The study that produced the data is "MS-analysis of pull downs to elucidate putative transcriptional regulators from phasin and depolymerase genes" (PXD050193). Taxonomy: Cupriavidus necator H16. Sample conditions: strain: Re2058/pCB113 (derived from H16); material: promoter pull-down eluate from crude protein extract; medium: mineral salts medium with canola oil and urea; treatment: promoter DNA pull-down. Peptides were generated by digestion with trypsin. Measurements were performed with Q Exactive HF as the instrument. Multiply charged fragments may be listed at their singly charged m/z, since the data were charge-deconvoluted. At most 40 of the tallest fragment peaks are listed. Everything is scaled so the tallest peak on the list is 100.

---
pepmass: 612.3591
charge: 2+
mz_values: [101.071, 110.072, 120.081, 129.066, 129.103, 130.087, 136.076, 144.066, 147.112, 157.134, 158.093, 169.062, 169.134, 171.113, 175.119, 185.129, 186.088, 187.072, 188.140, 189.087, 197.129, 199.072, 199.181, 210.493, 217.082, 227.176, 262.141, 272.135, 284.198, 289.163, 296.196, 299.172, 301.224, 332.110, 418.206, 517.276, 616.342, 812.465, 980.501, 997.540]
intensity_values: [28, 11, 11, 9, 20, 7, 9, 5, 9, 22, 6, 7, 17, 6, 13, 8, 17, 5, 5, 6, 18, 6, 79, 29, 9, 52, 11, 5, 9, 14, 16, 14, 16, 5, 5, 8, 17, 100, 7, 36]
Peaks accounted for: 101.071: imm. Q, 158.093: y1-17, 169.134: int. PV-28, 171.113: int. LG, 175.119: y1, 186.088: int. GQ, 197.129: int. PV, 199.181: a2, 227.176: b2, 272.135: y2-17, 284.198: b3, 289.163: y2, 296.196: int. PVV, 299.172: int. LGQ, 418.206: y3, 517.276: y4, 616.342: y5, 812.465: y7, 997.540: y9
Likeliest peptide: ILGQPVVVENR (prob. 98%)
Modified residues: none; Chemical formula: C54H94N16O16; Matched intensity: 68%; Backbone bonds with an ion: 8 of 10; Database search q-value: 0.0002; Observed mass: 1222.704 Da; Residues whose order the peaks leave open: P5-V6